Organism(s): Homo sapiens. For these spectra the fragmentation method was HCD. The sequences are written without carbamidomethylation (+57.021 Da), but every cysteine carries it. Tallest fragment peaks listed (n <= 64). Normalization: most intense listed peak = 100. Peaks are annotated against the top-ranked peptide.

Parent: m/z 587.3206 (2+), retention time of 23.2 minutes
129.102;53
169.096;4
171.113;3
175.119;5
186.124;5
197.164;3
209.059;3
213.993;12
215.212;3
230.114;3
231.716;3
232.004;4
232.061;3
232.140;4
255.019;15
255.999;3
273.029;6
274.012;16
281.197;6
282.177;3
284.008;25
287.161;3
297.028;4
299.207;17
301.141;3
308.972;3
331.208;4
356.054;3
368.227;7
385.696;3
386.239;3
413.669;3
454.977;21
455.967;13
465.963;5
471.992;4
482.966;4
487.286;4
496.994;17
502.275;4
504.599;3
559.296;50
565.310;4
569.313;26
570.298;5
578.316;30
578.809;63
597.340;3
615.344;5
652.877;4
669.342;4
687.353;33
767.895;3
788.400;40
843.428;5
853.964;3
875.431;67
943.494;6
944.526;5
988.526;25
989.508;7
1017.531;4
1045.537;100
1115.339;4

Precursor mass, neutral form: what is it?
The calculation (m/z − 1.00728) × 2 returns 1172.627 Da.

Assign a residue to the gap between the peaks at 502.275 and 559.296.
Gap 57.021: glycine (G), residue mass 57.021.

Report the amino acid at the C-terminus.
That is arginine (R).

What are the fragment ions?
{"1045.537": "y11", "875.431": "y9", "578.809": "precursor-NH3(2+)", "559.296": "y6", "788.400": "y8", "687.353": "y7", "578.316": "precursor-H2O(2+)", "988.526": "y10", "299.207": "b3", "368.227": "b4-H2O", "281.197": "b3-H2O", "175.119": "y1", "186.124": "b2", "843.428": "b9", "615.344": "b6", "502.275": "y5", "169.096": "b2-NH3", "487.286": "b5", "331.208": "y3", "232.140": "y2", "597.340": "b6-H2O", "230.114": "internal TQ", "386.239": "b4", "385.696": "y8-H2O(2+)", "171.113": "internal GL", "282.177": "b3-NH3"}

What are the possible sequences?
KGLSTQGGNVGR - 99%